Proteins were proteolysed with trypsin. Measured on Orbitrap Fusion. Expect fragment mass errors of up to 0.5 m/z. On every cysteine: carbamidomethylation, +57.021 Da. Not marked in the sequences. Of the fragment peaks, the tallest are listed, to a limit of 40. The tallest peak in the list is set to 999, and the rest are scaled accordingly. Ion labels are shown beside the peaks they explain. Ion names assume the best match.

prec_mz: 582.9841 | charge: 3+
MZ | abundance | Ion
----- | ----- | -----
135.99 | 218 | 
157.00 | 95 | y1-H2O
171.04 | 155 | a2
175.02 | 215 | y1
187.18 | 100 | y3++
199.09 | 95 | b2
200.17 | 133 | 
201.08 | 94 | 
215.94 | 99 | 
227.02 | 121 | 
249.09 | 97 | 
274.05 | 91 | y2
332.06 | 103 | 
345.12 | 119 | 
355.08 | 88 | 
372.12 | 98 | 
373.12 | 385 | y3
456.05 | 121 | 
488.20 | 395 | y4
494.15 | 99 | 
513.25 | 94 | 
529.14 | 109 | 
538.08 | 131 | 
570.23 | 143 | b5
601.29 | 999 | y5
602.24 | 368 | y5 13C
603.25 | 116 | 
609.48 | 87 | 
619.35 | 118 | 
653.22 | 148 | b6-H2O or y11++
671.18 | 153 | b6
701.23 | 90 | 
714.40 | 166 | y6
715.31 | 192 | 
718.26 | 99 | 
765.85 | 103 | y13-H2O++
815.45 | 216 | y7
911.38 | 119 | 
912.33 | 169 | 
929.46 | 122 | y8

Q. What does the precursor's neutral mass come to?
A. Neutral mass = 3 × (m/z − 1.00728) = 1745.930 Da.

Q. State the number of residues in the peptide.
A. 15 residues long.

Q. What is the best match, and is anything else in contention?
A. VVQDQTFNTIIDVVR, probability 99%

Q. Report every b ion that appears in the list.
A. b2, b5 and b6.

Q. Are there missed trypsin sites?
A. None were missed.

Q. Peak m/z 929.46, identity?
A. Ion y8 is the peak at m/z 929.46: the last 8 residues (NTIIDVVR), charge 1+.